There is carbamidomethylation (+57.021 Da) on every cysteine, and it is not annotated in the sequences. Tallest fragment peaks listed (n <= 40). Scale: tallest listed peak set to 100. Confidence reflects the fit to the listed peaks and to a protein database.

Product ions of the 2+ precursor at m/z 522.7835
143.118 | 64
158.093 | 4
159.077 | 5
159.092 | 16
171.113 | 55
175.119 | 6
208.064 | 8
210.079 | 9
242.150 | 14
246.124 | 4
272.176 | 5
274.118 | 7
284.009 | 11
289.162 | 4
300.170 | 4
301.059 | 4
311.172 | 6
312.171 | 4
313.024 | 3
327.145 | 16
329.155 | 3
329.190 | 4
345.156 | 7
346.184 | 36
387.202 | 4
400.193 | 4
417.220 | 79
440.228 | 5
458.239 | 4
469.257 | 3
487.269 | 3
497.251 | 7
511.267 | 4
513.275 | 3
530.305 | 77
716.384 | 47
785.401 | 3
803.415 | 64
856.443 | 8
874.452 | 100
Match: AVASWLAGGGR
Estimated confidence: 99%
Alternative assignments: none close
PTMs: none
Formula: C46H73N15O13
Calculated mass: 1043.5512 Da
Precursor error: +1.2 ppm
Backbone bonds with an ion: 9 of 10
Species: Homo sapiens
Observed mass: 1043.552 Da
Interpreted peaks: a2 = 143.12; y1-NH3 = 158.09; int AS = 159.08; imm(W) = 159.09; b2 = 171.11; y1 = 175.12; b3 = 242.15; int SW-CO = 246.12; int WL-CO = 272.18; int SW = 274.12; y3 = 289.16; int WL = 300.17; b4-H2O = 311.17; int ASW-H2O = 327.15; y4-NH3 = 329.16; int ASW = 345.16; y4 = 346.18; int SWL = 387.20; y5-NH3 = 400.19; y5 = 417.22; int ASWL = 458.24; y10++ = 487.27; b5-H2O = 497.25; y6-NH3 = 513.28; y6 = 530.31; y7 = 716.38; y8-H2O = 785.40; y8 = 803.42; y9-H2O = 856.44; y9 = 874.45

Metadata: Species: Homo sapiens. Fragmentation was done with HCD.